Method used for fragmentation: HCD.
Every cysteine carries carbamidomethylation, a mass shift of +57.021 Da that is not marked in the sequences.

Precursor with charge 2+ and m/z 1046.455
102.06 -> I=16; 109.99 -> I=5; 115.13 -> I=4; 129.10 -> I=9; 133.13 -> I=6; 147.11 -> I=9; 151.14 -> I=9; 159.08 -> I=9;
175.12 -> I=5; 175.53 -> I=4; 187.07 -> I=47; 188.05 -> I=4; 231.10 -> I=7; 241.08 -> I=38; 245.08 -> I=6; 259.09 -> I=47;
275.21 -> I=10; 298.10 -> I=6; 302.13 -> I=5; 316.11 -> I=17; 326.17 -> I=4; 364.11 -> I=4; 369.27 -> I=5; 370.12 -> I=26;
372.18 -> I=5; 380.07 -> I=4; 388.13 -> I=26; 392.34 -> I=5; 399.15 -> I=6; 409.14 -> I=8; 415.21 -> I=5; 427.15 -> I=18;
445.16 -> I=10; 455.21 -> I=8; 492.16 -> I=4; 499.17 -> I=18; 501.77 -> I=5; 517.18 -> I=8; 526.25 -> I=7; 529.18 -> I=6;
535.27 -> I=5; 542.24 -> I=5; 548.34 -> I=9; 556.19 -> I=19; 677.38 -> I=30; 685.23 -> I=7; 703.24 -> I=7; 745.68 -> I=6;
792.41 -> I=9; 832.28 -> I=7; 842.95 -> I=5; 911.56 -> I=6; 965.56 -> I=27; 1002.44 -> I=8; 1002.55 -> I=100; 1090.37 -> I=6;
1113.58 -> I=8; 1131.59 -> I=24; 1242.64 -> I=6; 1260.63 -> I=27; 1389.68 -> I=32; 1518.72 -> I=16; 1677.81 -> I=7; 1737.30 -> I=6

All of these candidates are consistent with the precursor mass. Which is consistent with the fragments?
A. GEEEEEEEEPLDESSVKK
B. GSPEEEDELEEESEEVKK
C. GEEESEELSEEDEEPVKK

Candidate A.

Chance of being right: 0.99
Interpreted peaks: 102.06 immonium E; 129.10 y1-H2O; 147.11 y1; 159.08 a2; 187.07 b2; 231.10 EE-CO internal; 241.08 EE-H2O internal; 245.08 DE internal; 259.09 EE internal; 275.21 y2; 298.10 b3-H2O; 316.11 b3; 326.17 PLD internal; 370.12 EEE-H2O internal; 388.13 EEE internal; 427.15 b4-H2O; 445.16 b4; 455.21 EPLD internal; 501.77 y9++; 517.18 EEEE internal; 542.24 PLDES internal; 548.34 y5; 556.19 b5-H2O; 677.38 y6; 685.23 b6-H2O; 703.24 b6; 792.41 y7; 832.28 b7; 1002.55 y9; 1090.37 b9; 1113.58 y10-H2O; 1131.59 y10; 1260.63 y11; 1389.68 y12; 1518.72 y13